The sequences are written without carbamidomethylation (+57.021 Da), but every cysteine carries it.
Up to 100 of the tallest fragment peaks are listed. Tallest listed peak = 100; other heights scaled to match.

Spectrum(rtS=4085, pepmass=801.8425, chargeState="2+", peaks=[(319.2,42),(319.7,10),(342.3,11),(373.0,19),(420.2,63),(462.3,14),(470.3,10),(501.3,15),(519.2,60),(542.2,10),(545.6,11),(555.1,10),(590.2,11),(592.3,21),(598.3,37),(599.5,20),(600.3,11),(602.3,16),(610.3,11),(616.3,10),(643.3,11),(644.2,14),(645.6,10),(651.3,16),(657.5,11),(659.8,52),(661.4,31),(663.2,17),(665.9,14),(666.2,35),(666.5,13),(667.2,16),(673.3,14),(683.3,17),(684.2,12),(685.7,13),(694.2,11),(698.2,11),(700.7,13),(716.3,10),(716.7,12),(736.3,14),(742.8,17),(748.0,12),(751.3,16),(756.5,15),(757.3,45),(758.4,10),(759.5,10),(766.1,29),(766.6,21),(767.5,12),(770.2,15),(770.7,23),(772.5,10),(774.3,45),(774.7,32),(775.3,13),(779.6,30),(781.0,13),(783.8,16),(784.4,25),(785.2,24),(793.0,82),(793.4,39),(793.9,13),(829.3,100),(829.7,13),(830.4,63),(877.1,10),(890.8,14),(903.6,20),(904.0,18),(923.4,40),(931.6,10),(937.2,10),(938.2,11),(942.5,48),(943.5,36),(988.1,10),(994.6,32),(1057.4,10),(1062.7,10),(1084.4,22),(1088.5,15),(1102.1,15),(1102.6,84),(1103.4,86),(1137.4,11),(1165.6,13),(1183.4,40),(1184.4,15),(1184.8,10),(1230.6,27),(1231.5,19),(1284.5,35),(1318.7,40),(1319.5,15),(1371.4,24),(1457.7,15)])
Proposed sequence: GDEAQCIYM[Oxidation]VTSGR (very strong, 99%)
Bond coverage: 10 of 13 | Species: Prymnesium parvum
Identified fragments: y3 (319.2) | y4 (420.2) | y5 (519.2) | y6 (666.2) | y7 (829.3) | y8 (942.5) | y9 (1102.6) | y10 (1230.6) | y11++ (651.3) | b4 (373.0) | b6 (661.4) | b7 (774.3) | b8 (937.2) | b9 (1084.4) | b10 (1183.4) | b11 (1284.5) | b12 (1371.4) | b6-H2O (643.3) | b6-NH3 (644.2) | b5 or y5-H2O (501.3) | parent-H2O++ (793.0) | y8 13C (943.5) | b10 13C (1184.4) | y10 13C (1231.5)

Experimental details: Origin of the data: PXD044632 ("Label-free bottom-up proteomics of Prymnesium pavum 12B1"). Source organism: Prymnesium parvum. Sample conditions: strain: 12B1; material: lyophilized cell pellet; extract: tryptic peptides (urea/SDS lysate). The protease used was trypsin. Tandem mass spectra were obtained on Orbitrap Fusion by means of CID fragmentation. Fragments were measured at unit resolution, so match them within 0.5 m/z.